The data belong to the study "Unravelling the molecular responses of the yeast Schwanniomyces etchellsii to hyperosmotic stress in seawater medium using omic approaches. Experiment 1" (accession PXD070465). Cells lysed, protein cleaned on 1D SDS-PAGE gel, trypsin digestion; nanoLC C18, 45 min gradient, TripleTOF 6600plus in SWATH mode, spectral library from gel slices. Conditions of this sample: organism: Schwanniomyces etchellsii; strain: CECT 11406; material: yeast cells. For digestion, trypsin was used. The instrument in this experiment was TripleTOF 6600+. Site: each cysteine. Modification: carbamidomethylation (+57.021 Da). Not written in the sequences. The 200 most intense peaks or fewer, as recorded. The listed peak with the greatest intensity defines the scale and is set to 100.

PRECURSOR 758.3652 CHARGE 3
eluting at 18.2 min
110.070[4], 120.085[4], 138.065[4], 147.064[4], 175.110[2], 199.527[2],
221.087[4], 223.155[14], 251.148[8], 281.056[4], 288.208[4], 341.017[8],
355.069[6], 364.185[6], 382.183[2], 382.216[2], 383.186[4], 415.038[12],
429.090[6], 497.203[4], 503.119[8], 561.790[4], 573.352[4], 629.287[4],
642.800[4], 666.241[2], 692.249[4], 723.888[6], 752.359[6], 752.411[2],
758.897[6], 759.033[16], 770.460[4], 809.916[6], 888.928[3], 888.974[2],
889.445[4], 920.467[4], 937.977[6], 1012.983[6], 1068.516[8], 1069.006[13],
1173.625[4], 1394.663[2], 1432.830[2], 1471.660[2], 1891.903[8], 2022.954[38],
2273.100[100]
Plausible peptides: {"HLMDASGDATEEDRTATAILR": "90%"}
Calculated monoisotopic mass: 2272.0754 Da
Explained intensity: 55%
Backbone bonds with an ion: 7 of 20
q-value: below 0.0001
Annotated peaks:
110.070 → H immonium
223.155 → a2
251.148 → b2
288.208 → y2
364.185 → b3-H2O
723.888 → y13 2+
752.359 → prec-H2O 3+
809.916 → y15 2+
888.928 → y17 2+
1068.516 → y20 2+
1891.903 → y18
2022.954 → y19
2273.100 → prec